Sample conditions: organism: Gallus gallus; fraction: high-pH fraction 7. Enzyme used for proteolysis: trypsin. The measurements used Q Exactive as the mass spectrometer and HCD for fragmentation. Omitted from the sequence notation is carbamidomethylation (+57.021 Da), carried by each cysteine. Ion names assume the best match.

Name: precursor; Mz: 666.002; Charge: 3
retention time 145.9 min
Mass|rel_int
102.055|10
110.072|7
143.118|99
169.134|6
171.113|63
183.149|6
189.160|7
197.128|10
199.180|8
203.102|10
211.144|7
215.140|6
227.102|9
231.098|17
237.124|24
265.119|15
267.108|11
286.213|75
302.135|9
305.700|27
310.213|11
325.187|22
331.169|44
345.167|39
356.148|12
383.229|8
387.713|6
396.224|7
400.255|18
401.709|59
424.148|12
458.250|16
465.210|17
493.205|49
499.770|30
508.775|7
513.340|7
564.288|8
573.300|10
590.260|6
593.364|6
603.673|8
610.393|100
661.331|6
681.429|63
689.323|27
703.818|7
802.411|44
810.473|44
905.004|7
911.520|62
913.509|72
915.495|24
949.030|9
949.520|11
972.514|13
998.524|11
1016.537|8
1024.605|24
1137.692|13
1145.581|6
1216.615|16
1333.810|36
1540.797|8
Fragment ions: 237.124 -> a2 | 265.119 -> b2 | 102.055 -> imm E | 110.072 -> imm H | 703.818 -> y12++
Leading candidate: TYLIVGVCSDELTHNFK
Confidence: 0.40